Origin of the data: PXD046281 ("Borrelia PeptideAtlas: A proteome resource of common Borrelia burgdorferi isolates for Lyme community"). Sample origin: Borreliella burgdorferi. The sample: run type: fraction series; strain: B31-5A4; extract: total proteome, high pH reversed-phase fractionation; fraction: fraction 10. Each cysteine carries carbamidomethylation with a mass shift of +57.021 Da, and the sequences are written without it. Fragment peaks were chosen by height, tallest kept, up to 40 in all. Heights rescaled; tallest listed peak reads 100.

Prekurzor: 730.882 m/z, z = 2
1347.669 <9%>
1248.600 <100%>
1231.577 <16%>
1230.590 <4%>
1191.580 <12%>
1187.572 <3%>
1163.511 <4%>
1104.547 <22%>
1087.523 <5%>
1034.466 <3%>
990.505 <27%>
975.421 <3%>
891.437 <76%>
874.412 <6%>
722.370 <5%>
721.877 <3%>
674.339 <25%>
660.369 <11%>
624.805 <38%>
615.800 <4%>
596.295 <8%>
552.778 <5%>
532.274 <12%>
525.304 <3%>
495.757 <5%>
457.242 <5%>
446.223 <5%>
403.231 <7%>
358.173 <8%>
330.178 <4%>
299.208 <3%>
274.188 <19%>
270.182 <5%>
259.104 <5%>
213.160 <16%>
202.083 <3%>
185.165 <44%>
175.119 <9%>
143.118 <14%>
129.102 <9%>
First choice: IVGSNVCAKEEVR, probability 99%
PTMs: only the fixed ones | Molecular formula: C60H105N19O21S | Calculated mass: 1459.7453 Da | Intensity explained: 91% | Measured neutral mass: 1459.749 Da | Residues whose order the peaks leave open: C7-A8
Peak annotations: y1 (175.119), a2 (185.165), int SN (202.083), b2 (213.160), int GSN (259.104), b3 (270.182), y2 (274.188), int VGSN (358.173), y3 (403.231), y7++ (446.223), y8++ (495.757), y4 (532.274), y9++ (552.778), y10++ (596.295), y11-H2O++ (615.800), y11++ (624.805), y5 (660.369), y12++ (674.339), precursor-H2O++ (721.877), precursor-NH3++ (722.370), y7-NH3 (874.412), y7 (891.437), y8 (990.505), y9-NH3 (1087.523), y9 (1104.547), b11 (1187.572), y10 (1191.580), y11-H2O (1230.590), y11-NH3 (1231.577), y11 (1248.600), y12 (1347.669)